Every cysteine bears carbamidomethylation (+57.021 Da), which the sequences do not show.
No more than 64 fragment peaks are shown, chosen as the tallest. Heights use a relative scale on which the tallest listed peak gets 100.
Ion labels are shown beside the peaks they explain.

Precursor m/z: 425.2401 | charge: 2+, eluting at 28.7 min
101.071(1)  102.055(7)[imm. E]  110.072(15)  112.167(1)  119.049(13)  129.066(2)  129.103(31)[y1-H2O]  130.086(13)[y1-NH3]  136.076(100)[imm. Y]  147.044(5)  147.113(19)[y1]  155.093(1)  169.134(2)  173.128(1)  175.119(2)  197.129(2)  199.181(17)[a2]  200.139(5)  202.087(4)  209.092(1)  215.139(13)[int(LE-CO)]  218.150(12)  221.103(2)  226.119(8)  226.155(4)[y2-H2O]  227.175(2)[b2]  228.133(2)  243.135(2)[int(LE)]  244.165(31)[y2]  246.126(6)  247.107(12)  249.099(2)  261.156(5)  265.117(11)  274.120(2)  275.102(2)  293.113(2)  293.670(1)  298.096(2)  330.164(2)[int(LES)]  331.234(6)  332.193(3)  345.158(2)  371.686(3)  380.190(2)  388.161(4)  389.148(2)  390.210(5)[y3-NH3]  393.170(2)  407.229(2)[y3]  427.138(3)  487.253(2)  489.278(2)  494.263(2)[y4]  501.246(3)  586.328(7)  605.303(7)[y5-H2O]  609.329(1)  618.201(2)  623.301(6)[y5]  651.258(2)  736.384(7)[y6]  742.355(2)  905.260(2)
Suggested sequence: LLESYPK (very high)
Precursor error: +1.5 ppm; Share of listed intensity explained: 61%; Cleavages seen: 6 of 6; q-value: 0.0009; Order not shown by the fragments: none

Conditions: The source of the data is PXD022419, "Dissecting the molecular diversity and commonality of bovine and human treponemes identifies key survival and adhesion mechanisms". The sample: organism: Treponema pedis; material: cell pellet. The digest was prepared with trypsin. The data come from Q Exactive.